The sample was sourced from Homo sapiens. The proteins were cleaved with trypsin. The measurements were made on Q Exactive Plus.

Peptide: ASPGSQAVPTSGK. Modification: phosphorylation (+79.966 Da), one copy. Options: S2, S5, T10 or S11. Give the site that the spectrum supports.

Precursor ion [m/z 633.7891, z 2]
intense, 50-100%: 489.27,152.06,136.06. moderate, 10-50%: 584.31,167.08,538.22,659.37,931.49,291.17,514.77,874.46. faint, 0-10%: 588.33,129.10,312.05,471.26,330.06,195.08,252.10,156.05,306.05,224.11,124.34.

Assigned site S2: AS(ph)PGSQAVPTSGK. The assignment to S2 agrees with y11 2+ at 514.77, y9 at 874.46 and y10 at 931.49, while the assignment to S5 does not. For y5 at 489.27, y7 at 659.37 and y10 at 931.49, S2 gives a match and placement on T10 gives none. The modification must be on S2, not on S11, to fit y5 at 489.27, y7 at 659.37 and y10 at 931.49.

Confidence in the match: confident, 99%
Annotation: 129.10 -> y1-H2O | 291.17 -> y3 | 471.26 -> y5-H2O | 489.27 -> y5 | 514.77 -> y11 2+ | 588.33 -> y6 | 659.37 -> y7 | 874.46 -> y9 | 931.49 -> y10